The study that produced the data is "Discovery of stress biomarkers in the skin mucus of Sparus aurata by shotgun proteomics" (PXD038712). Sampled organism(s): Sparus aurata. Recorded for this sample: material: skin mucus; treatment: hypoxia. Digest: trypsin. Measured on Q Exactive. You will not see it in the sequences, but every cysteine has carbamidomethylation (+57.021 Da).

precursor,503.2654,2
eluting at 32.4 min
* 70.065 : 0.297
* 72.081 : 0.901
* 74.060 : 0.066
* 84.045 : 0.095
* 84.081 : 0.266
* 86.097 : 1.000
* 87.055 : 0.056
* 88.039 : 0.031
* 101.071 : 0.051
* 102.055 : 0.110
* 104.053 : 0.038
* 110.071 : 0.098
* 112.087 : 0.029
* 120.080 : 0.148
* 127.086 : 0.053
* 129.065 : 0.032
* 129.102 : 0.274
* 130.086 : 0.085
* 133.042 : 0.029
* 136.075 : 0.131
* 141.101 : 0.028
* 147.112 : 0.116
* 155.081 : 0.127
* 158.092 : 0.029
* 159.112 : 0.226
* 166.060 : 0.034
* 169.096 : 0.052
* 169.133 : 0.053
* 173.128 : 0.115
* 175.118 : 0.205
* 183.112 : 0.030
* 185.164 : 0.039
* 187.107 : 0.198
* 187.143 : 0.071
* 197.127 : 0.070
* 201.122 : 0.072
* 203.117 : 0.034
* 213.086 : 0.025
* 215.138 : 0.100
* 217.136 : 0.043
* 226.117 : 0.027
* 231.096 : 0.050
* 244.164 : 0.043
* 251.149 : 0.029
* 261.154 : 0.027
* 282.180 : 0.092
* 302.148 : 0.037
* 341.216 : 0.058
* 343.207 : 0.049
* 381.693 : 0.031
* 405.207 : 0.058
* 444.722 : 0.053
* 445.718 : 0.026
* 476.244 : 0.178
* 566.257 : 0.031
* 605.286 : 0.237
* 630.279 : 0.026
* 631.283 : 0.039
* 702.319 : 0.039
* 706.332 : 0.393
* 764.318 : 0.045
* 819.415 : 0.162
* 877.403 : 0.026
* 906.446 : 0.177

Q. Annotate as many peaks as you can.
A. 175.118 y1 +R | 405.207 y3 +TE | 476.244 y4 +A | 605.286 y5 +E | 706.332 y6 +T | 819.415 y7 +L | 906.446 y8 +S | 187.107 b2 +VS | 158.092 y1-NH3 | 444.722 y8-H2O 2+ | 169.096 b2-H2O | 282.180 b3-H2O | 159.112 a2 | 173.128 int(SL-CO) | 183.112 int(SL-H2O) | 187.143 int(LT-CO) | 197.127 int(LT-H2O) | 201.122 int(SL) | 213.086 int(TE-H2O) | 215.138 int(LT) | 231.096 int(TE) | 72.081 imm. V | 74.060 imm. T | 84.045 imm. E-H2O | 86.097 imm. L/I | 102.055 imm. E | 112.087 imm. R-NH3

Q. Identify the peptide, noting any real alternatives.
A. VSLTEATER
Match probability: 0.99

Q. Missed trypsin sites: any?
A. No.